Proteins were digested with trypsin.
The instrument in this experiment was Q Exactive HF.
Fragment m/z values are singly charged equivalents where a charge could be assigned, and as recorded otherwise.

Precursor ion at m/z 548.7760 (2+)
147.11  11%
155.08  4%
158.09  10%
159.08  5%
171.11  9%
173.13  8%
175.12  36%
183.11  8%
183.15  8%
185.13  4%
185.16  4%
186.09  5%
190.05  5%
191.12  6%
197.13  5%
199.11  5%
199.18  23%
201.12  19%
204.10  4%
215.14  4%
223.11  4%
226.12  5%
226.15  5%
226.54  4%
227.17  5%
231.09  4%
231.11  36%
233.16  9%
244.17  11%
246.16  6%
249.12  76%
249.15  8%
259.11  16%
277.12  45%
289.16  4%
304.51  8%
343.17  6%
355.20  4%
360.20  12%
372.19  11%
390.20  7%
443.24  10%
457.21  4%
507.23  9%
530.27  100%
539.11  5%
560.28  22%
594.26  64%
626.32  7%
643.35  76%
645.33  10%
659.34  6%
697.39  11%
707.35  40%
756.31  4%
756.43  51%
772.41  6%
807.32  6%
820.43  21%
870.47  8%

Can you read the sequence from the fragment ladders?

Converting the precursor at m/z 548.7760 (2+) to neutral mass gives 1095.537 Da.

In the y series, reading runs from the C-terminus and begins at water plus a proton (19.018):
y1 175.12: +156.10 = R
y2 289.16: +114.04 = N
y3 360.20: +71.04 = A
y4 507.23: +147.03 = M(+15.99)
y5 594.26: +87.03 = S
y6 707.35: +113.09 = L/I
y7 820.43: +113.08 = L/I
Whole peptide (MH+) minus the last y ion: 276.11 = a gap consistent with E + F

b ions read from the N-terminal end; the starting point is a proton (1.007):
b2 277.12: +276.11 = a gap consistent with E + F
b3 390.20: +113.08 = L/I

Combined: [276.11]LLSM(ox)ANR. These steps give only the mass of each gap. I and L are not distinguished.

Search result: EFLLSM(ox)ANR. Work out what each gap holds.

276.11: EF, 276.111 by calculation
Total: 1095.538 Da calculated, 1095.537 Da from the precursor.

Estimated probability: 0.99
What each peak is: 175.12: y1, 289.16: y2, 360.20: y3, 507.23: y4, 594.26: y5, 707.35: y6, 820.43: y7, 277.12: b2, 390.20: b3, 158.09: y1-17, 343.17: y3-17, 443.24: y4-64, 530.27: y5-64, 643.35: y6-64, 756.43: y7-64, 259.11: b2-18, 372.19: b3-18, 249.12: a2